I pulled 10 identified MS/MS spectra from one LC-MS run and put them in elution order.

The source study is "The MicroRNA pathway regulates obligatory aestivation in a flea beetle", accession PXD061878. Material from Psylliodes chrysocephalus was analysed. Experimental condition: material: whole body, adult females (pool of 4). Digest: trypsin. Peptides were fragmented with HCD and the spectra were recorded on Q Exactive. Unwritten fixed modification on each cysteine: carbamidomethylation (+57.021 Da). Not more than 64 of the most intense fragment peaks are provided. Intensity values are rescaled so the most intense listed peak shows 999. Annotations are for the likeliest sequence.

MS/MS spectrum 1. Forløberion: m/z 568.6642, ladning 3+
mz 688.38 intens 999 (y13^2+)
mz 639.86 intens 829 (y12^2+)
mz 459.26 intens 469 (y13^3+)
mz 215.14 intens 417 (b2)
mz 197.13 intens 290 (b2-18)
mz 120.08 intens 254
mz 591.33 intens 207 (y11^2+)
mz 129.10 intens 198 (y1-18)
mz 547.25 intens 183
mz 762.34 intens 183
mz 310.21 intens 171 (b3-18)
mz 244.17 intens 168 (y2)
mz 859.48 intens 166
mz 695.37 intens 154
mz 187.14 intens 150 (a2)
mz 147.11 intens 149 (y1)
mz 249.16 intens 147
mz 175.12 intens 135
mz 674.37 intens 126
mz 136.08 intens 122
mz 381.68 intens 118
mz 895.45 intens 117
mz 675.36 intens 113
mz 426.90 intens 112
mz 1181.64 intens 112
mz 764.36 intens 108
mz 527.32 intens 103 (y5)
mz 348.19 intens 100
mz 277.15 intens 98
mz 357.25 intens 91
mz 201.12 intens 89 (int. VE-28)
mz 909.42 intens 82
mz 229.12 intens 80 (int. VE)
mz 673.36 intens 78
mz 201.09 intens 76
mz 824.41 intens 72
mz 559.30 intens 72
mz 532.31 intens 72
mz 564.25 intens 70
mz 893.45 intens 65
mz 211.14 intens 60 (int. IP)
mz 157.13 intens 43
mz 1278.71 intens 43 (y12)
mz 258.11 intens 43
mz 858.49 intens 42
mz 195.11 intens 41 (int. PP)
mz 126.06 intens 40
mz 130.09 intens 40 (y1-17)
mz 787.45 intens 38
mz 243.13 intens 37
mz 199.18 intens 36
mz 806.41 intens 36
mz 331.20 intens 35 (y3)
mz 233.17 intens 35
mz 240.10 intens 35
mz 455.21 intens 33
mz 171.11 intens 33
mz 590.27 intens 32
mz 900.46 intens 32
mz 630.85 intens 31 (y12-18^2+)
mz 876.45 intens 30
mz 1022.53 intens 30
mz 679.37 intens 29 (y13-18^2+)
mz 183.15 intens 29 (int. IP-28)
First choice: LTIPPPSNVEKPVSPK with an M+1 precursor
Est. probability: 99%

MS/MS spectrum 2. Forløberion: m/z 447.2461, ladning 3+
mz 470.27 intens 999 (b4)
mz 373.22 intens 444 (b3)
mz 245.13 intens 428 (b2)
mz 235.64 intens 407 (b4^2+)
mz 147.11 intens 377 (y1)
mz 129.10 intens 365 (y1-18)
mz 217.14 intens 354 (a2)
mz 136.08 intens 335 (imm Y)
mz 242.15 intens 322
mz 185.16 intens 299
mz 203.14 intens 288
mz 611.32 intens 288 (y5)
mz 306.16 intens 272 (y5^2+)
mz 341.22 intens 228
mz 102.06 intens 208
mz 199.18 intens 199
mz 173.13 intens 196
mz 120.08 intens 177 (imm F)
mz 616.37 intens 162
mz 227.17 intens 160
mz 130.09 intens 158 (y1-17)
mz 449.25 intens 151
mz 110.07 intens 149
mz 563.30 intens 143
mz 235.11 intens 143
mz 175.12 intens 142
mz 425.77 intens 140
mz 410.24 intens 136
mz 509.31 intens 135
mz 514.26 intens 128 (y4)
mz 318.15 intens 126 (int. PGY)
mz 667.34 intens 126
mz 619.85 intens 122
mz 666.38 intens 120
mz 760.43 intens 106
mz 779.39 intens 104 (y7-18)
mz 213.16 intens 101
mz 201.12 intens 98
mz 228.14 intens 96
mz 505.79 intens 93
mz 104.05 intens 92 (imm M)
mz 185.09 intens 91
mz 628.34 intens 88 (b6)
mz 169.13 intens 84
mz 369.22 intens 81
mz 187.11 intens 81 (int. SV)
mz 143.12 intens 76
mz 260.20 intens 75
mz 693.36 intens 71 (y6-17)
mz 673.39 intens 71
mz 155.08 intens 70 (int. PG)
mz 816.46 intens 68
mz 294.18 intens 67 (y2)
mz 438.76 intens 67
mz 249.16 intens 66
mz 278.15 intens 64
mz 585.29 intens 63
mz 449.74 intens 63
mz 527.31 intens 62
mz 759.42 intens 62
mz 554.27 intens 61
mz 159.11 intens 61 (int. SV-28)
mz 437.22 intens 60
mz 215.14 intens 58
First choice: MLKPASVPGYFK with an M+2 precursor
Est. probability: 90%

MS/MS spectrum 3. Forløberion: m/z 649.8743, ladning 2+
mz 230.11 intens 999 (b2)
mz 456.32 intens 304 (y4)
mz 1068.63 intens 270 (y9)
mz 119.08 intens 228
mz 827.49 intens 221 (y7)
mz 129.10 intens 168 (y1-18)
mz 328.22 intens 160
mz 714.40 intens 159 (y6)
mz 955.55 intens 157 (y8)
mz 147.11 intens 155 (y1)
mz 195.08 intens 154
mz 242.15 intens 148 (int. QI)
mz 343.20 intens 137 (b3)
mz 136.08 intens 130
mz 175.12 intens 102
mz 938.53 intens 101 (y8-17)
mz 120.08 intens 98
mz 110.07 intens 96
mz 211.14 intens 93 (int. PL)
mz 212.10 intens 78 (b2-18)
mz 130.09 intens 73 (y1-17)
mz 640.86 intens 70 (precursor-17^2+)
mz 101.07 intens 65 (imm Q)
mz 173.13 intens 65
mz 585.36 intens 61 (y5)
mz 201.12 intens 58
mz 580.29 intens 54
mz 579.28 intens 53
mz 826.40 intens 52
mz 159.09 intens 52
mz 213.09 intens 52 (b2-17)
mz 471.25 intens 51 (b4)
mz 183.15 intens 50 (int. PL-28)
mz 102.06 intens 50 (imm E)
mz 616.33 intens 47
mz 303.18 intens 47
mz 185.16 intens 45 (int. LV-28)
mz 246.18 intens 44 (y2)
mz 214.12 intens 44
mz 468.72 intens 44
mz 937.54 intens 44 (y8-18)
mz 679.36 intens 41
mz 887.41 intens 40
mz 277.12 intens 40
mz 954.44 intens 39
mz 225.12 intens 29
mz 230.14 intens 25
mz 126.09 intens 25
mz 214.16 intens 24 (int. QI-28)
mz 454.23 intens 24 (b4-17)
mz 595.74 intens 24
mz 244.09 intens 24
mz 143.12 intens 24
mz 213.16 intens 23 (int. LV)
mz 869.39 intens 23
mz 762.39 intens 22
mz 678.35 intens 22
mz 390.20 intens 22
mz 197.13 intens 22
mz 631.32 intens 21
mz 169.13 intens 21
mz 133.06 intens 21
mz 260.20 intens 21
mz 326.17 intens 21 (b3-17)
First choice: TQIQIEEPLVK with an M+1 precursor
Est. probability: 99%

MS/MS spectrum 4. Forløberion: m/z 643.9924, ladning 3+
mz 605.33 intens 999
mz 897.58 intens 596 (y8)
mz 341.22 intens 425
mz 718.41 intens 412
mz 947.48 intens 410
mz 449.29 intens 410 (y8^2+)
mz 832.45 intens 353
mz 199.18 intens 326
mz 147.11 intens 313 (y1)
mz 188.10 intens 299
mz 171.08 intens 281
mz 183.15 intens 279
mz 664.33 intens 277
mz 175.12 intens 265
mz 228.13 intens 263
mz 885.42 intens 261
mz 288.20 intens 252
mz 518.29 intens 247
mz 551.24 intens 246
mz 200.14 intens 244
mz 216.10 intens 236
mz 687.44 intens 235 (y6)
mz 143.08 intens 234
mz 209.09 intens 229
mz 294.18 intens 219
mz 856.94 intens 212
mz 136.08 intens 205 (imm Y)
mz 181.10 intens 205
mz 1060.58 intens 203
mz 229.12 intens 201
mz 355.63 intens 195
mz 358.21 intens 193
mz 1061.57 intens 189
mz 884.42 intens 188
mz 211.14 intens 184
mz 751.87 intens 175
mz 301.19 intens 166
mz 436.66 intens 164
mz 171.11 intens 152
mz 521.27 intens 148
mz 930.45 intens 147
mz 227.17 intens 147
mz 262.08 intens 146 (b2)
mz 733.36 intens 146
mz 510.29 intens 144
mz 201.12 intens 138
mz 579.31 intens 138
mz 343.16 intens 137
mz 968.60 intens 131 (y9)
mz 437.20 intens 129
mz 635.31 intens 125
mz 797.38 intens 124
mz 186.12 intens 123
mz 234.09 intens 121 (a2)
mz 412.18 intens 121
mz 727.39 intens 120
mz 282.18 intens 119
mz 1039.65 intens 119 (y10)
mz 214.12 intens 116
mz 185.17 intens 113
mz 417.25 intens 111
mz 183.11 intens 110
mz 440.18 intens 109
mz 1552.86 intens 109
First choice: CTYFCSAAAPLAVEIKK with an M+1 precursor
Est. probability: 85%

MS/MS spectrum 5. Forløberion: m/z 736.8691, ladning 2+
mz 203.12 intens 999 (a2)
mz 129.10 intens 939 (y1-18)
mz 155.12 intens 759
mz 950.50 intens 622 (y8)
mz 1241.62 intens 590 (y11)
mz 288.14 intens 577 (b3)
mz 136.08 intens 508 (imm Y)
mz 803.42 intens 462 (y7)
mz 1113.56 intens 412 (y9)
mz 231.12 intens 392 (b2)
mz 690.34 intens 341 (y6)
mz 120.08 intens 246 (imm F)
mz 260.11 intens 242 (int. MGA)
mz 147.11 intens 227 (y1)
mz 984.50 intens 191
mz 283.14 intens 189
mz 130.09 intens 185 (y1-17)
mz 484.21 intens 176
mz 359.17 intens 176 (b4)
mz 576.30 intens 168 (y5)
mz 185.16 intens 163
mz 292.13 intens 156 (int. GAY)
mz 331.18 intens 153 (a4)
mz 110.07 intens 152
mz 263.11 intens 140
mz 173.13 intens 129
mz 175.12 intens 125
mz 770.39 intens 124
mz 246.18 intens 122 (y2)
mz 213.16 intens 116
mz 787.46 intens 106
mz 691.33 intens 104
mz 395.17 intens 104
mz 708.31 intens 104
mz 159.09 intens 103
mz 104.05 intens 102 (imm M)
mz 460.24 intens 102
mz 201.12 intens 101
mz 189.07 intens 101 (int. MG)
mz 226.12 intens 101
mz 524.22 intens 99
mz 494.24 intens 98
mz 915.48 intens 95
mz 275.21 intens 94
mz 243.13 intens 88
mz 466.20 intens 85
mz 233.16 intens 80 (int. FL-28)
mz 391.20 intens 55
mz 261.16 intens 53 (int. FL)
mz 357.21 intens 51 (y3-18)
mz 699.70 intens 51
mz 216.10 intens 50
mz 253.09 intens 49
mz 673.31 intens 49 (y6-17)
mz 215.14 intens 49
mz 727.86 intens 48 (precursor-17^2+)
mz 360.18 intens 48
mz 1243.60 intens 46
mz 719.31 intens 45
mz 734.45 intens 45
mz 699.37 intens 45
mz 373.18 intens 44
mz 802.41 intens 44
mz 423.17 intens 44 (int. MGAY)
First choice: VMGAYFLNSNEVK with an M+1 precursor
Est. probability: 99%

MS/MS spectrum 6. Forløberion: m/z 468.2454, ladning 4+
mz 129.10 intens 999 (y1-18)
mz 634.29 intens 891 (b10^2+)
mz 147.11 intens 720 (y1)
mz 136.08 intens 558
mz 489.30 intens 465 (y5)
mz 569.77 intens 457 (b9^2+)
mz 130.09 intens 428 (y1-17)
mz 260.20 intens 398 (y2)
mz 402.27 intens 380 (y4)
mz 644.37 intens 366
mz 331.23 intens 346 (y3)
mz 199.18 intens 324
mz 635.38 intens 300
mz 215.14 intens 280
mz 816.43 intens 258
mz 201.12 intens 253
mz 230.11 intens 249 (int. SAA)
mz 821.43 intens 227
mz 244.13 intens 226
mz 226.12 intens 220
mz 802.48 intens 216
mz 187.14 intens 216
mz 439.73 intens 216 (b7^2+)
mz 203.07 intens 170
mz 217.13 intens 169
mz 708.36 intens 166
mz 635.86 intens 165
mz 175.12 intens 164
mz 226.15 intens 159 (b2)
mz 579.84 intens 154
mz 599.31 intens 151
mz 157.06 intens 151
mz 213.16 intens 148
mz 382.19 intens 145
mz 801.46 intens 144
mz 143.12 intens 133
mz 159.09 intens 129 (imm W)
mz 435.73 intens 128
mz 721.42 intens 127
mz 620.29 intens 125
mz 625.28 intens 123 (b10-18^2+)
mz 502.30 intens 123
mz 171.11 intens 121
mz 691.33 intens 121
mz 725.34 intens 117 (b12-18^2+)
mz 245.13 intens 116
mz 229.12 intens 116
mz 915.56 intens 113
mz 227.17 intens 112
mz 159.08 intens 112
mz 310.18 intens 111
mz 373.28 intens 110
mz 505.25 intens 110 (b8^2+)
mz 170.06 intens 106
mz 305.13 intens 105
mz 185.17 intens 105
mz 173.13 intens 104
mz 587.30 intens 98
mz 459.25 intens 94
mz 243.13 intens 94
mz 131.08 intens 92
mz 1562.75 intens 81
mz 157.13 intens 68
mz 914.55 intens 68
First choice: KPEWVTHMEELSAALK with an M+1 precursor
Est. probability: 99%

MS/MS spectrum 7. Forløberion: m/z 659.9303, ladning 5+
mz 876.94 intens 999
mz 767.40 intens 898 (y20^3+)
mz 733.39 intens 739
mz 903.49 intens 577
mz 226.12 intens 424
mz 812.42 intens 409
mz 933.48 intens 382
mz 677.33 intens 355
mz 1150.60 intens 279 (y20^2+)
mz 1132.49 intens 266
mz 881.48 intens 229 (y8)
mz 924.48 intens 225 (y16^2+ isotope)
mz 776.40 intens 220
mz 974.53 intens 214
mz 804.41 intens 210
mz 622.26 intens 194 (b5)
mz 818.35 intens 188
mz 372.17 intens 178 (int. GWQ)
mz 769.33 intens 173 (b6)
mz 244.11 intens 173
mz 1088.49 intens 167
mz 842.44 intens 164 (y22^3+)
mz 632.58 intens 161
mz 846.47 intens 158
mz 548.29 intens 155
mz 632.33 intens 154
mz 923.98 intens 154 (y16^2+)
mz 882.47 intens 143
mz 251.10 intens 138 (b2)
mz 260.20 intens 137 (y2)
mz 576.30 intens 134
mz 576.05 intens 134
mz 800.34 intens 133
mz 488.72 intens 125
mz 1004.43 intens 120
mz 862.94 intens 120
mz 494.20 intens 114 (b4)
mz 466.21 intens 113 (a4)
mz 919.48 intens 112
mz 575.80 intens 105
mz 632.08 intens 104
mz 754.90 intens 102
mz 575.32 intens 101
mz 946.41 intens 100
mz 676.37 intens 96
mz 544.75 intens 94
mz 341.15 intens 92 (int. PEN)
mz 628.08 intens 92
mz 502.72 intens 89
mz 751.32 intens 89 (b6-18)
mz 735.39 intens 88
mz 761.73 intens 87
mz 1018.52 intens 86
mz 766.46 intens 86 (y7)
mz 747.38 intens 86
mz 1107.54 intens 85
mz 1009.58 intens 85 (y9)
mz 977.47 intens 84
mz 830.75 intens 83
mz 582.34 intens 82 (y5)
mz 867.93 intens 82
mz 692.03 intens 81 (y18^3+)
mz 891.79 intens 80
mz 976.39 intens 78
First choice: SYGWQFPQPENISHNWEALKDAIQGHIK with an M+2 precursor
Est. probability: 90%

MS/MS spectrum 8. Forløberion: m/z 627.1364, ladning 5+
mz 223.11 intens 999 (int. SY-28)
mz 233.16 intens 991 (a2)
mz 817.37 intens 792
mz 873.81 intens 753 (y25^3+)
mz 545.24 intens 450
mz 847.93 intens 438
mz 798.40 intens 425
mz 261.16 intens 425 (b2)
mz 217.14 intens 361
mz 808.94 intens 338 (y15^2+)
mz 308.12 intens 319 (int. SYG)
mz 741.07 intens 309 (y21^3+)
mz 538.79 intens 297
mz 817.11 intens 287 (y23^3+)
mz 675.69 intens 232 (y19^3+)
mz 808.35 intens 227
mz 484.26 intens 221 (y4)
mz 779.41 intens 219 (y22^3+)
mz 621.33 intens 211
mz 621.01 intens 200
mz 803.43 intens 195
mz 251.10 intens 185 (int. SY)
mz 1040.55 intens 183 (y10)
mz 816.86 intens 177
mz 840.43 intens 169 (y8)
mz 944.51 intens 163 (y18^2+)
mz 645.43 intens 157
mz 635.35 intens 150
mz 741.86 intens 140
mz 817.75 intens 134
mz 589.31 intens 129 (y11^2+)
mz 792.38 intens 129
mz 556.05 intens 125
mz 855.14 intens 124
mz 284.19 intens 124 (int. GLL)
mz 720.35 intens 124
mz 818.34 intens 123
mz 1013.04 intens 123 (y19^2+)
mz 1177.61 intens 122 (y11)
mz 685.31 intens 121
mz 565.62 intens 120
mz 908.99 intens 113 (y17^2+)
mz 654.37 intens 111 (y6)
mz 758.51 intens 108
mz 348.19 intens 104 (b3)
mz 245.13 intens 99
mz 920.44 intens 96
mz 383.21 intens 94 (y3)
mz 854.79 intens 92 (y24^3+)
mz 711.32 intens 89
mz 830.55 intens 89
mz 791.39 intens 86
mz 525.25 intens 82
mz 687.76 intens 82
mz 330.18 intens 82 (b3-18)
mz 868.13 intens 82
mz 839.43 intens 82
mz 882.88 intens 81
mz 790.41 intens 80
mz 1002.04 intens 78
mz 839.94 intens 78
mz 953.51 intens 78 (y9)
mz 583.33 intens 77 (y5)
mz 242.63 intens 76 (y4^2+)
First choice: FLSYGLLDPVHASIPQTIHSIADAVTHAR with an M+2 precursor
Est. probability: 99%

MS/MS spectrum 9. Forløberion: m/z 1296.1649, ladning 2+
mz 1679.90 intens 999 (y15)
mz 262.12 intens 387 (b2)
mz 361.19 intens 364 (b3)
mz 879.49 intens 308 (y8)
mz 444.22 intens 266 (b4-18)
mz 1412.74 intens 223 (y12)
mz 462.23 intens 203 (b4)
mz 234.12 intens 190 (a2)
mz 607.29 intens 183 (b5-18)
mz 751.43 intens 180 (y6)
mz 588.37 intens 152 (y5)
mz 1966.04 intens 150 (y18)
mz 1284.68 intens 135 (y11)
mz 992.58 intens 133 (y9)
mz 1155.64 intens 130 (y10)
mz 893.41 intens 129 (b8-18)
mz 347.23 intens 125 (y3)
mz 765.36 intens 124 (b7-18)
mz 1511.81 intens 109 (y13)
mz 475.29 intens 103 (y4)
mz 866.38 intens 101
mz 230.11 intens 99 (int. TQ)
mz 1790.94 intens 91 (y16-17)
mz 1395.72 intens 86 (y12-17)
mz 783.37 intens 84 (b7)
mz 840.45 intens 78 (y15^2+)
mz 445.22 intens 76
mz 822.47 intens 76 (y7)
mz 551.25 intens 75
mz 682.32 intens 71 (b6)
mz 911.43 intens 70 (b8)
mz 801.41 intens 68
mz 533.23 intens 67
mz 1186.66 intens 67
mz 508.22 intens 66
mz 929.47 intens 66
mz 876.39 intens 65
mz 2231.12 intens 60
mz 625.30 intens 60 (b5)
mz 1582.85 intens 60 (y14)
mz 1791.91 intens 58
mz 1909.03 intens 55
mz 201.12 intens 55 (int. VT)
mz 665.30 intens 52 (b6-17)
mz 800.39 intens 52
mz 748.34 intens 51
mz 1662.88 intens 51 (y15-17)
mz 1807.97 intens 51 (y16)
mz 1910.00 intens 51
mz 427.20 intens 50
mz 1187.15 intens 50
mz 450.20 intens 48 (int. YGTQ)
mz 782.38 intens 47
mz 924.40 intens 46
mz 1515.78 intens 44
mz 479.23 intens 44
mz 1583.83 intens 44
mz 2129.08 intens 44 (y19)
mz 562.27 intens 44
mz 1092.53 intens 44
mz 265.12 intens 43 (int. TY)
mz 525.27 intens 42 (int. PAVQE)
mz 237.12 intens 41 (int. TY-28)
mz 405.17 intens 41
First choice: NFVTYGTQPAVQEYLGAYLQSLK with an M+1 precursor
Est. probability: 99%

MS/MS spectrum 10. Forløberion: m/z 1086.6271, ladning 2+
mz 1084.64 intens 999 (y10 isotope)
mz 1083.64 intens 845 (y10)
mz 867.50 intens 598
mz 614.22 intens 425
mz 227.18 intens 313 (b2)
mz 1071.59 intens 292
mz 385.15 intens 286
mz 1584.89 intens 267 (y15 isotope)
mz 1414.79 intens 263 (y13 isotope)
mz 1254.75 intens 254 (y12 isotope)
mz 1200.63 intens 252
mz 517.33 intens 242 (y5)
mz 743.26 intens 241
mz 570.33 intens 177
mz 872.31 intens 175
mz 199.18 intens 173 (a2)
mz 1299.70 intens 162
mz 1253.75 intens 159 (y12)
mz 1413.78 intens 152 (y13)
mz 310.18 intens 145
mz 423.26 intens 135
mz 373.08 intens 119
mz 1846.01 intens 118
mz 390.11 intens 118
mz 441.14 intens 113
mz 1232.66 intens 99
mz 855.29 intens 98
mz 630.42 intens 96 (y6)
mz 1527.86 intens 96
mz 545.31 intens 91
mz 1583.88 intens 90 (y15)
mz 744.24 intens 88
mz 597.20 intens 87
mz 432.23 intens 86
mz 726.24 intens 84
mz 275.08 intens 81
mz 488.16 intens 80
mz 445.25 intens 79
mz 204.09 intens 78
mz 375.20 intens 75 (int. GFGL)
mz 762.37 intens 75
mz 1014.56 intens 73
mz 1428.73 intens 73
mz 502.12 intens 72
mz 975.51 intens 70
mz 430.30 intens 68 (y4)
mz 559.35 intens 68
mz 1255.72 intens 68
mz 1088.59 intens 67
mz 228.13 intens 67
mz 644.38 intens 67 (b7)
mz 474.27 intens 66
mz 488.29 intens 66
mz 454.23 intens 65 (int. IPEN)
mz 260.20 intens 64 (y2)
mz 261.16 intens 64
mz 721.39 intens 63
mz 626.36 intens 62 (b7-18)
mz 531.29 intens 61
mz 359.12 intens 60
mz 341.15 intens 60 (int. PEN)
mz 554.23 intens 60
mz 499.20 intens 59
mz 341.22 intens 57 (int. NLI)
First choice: LLVGGFGLCGIPENLISGLLK with an M+2 precursor
Est. probability: 99%